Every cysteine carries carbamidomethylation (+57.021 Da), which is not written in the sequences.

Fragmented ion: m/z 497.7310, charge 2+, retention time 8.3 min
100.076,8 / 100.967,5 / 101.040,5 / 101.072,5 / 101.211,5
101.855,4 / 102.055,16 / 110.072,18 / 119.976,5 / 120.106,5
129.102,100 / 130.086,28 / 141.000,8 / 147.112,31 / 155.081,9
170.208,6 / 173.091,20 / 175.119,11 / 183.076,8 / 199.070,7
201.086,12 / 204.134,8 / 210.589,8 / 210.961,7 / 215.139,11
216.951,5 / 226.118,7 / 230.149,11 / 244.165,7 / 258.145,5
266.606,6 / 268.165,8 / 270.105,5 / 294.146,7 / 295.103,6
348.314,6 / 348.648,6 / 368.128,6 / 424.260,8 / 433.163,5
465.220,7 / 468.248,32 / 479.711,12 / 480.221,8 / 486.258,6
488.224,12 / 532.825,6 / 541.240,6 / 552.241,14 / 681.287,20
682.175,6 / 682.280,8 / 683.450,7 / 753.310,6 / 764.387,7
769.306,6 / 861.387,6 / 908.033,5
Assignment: EAIESM(ox)NGK, probability 0.99
Mods: oxidation on M6
Formula: C39H67N11O17S
Theoretical neutral mass: 993.4437 Da
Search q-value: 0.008
Order taken from the database: E1-A2, S5-N7
Peak labels:
  102.055 a1
  129.102 y1-H2O
  130.086 y1-NH3
  147.112 y1
  173.091 a2
  183.076 b2-H2O
  201.086 b2
  204.134 y2
  552.241 y5
  681.287 y6

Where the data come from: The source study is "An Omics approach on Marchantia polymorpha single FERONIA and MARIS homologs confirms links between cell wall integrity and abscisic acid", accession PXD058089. Sample organism: Marchantia polymorpha. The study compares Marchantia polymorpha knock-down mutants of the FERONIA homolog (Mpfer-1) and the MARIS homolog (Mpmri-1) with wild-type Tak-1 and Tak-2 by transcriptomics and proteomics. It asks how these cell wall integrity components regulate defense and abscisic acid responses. The digesting enzyme was trypsin. Recorded with HCD fragmentation (instrument: Q Exactive Plus).